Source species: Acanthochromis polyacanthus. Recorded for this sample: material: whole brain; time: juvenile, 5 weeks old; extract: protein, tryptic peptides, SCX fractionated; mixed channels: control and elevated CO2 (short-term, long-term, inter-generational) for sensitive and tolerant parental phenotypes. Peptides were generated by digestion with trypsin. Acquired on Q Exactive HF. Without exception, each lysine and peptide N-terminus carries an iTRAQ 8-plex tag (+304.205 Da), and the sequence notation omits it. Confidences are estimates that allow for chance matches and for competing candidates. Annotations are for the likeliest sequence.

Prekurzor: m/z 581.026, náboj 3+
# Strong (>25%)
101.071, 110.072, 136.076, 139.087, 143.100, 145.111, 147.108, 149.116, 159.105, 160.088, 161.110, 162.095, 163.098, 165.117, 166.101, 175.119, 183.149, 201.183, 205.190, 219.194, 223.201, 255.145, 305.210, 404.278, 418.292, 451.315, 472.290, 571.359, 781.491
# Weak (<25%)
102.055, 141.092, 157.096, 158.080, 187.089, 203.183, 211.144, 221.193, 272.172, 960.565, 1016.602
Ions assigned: {"y1": 175.12, "y2-NH3": 255.15, "y2": 272.17, "cleaved tag": 305.21, "y4": 472.29, "y5": 571.36, "y7": 781.49, "b6": 960.57}
Ranked matches:
1. TRPTSLPIVSLPR [90%]
Modified residues: only the fixed ones | Theoretical neutral mass: 1740.0565 Da | Explained intensity: 22% | Cleavages seen: 5 of 12 | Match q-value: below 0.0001 | Protein match: Phosphodiesterase (A0A3Q1FLI2) | Taxon: Acanthochromis polyacanthus | Precursor neutral mass: 1740.056 Da | Order not fixed by the main ion series: T1-L6, P7-I8, S10-L11